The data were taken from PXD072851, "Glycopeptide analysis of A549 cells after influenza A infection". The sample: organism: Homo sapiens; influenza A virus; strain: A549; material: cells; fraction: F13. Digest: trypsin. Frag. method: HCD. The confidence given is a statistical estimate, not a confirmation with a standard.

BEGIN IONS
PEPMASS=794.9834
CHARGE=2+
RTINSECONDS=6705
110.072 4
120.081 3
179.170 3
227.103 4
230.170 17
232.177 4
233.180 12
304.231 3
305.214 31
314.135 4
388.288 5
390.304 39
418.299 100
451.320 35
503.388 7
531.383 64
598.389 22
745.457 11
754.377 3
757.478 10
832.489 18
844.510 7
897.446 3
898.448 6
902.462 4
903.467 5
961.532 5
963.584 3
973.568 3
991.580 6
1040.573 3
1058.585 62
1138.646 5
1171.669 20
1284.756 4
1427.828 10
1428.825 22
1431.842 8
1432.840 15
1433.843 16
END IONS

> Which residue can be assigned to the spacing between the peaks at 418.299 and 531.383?
A residue mass of 113.084, that of leucine or isoleucine (L/I), matches the observed gap of 113.084.

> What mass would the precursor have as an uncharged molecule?
1587.952 Da; that is (m/z − 1.00728) times 2.

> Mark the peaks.
120.081 immonium F, 227.103 int. PE, 305.214 intact tag, 314.135 int. PES, 390.304 a1, 418.299 b1, 451.320 y1, 503.388 a2, 531.383 b2, 598.389 y2, 745.457 y3, 757.478 b4, 832.489 y4, 844.510 b5, 961.532 y5, 963.584 a6, 973.568 b6-H2O, 991.580 b6, 1040.573 y6-H2O, 1058.585 y6, 1138.646 b7, 1171.669 y7

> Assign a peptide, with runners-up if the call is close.
(tmtpro)-ILPESFFK(tmtpro) (0.99)